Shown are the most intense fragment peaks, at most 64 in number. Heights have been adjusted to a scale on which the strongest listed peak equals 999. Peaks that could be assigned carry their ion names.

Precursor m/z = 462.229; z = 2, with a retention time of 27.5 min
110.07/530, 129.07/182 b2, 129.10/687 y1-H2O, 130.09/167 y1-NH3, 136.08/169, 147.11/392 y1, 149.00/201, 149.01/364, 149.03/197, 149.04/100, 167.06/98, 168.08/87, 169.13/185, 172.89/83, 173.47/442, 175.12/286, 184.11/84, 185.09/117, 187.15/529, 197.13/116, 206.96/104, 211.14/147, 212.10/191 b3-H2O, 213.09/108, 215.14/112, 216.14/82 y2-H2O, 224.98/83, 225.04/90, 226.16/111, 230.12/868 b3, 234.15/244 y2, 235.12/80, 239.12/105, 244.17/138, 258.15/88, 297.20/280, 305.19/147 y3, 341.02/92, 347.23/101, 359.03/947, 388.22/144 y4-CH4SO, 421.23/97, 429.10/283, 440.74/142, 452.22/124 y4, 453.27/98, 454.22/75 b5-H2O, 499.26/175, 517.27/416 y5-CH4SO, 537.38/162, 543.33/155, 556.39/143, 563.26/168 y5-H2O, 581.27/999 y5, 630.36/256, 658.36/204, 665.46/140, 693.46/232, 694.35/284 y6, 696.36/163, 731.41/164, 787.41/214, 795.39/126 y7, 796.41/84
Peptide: GATIEM(ox)ASK
Confidence in the match: 99%
Backbone bonds with an ion: 7 of 8
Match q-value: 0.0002
Precursor neutral mass: 922.443 Da
Order taken from the database: G1-A2

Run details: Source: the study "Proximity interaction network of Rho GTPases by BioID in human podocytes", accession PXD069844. Species sampled: Homo sapiens. Sample details: material: immortalized podocytes, streptavidin pulldown; treatment: BioID bait Rac1; genotype: nucleotide-free mutant. The peptides result from digestion with trypsin. Instrument for these spectra: Orbitrap Fusion.